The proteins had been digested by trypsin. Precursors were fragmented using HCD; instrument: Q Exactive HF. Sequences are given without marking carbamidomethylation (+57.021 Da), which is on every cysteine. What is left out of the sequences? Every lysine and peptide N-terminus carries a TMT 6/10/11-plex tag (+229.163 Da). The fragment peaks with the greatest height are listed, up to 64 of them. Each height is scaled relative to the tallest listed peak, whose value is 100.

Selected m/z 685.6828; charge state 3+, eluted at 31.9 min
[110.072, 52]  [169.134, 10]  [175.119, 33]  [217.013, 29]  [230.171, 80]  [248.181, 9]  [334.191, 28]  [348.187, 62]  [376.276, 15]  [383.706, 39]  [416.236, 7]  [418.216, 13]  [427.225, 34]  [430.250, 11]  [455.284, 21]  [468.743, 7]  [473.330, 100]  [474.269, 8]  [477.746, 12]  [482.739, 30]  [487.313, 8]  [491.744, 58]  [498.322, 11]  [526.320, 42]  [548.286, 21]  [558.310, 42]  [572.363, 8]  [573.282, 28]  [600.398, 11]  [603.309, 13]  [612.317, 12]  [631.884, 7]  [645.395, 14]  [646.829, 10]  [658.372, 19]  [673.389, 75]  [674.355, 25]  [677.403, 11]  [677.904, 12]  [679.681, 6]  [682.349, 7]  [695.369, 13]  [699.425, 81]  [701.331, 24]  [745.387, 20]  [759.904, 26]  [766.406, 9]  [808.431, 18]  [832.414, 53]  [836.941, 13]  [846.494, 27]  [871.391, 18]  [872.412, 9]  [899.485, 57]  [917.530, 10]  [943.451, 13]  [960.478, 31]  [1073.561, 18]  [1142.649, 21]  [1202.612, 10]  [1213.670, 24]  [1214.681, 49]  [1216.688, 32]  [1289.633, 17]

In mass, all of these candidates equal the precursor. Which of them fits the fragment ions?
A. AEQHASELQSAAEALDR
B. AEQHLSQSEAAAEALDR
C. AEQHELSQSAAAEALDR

Selected: A, AEQHASELQSAAEALDR.

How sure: 0.99
Ion assignments:
175.119 → y1
474.269 → y4
603.309 → y5
674.355 → y6
745.387 → y7
832.414 → y8
960.478 → y9
1073.561 → y10
1202.612 → y11
1289.633 → y12
430.250 → b2
558.310 → b3
695.369 → b4
348.187 → b4(2+)
766.406 → b5
383.706 → b5(2+)
427.225 → b6(2+)
491.744 → b7(2+)
548.286 → b8(2+)
612.317 → b9(2+)
943.451 → y9-17
418.216 → b6-18(2+)
482.739 → b7-18(2+)
646.829 → b10-18(2+)
682.349 → b11-18(2+)
679.681 → precursor-18(3+)
110.072 → imm H
230.171 → whole tag